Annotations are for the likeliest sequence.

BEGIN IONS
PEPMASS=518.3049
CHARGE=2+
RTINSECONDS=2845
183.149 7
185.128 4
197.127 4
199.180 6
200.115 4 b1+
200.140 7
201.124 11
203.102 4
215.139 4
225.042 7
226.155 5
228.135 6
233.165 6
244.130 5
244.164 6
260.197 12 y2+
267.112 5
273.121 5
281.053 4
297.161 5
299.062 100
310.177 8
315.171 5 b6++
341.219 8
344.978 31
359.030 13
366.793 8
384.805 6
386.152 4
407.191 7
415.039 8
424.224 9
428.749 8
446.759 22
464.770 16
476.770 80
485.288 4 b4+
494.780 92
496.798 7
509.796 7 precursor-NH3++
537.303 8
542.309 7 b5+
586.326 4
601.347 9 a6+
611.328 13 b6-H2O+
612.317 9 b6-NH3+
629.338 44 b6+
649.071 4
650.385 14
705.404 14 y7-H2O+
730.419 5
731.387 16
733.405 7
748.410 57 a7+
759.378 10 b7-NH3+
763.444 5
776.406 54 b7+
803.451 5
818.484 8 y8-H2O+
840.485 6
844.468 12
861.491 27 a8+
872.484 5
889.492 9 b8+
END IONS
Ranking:
1) [+43.0058]-RIATGSFLK - 65%

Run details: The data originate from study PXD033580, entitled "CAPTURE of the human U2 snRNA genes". Sample species: Homo sapiens. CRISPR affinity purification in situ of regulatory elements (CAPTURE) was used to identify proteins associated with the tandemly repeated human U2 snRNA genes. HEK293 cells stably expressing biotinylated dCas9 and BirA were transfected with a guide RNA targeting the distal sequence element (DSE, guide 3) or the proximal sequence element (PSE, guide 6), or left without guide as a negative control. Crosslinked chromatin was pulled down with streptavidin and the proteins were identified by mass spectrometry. Digestion protease: trypsin. Acquisition details: instrument Q Exactive, fragmentation HCD.